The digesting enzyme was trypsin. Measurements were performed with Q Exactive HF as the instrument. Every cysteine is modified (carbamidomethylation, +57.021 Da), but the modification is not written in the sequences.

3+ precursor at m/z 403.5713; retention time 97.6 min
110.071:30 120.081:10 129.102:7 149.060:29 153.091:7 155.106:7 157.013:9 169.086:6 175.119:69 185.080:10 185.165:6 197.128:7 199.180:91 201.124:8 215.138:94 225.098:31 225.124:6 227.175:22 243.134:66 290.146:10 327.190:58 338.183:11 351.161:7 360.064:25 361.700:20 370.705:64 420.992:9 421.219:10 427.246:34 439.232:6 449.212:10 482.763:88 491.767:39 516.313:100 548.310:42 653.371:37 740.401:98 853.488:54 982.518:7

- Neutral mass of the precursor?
  1207.692 Da, obtained as 3 × (m/z − 1.00728).

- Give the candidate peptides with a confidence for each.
  ILELSHLLDR
Confidence: 99%

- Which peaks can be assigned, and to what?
  y4 at 516.313 | y6 at 740.401 | int(LE-CO) at 215.138 | a2 at 199.180 | y8-H2O^2 at 482.763 | y1 at 175.119 | int(LE) at 243.134 | y6^2 at 370.705 | y5^2 at 327.190 | y7 at 853.488 | y9^2 at 548.310 | y8^2 at 491.767 | y5 at 653.371 | y7^2 at 427.246 | int(SH) at 225.098 | imm(H) at 110.071 | b2 at 227.175 | y6-H2O^2 at 361.700 | int(LSH) at 338.183 | y2 at 290.146 | int(LS) at 201.124 | int(LE-H2O) at 225.124

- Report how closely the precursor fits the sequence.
  The mass error is -0.3 ppm, as the calculated m/z is 403.5714.

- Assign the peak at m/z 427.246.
  You are looking at y7^2 at m/z 427.246, which corresponds to the last 7 residues (LSHLLDR), charge 2+.

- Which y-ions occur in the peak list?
  y1, y2, y4, y5, y6, y7, y8 and y9.

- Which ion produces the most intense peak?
  m/z 516.313, ion y4, the last 4 residues (LLDR), charge 1+.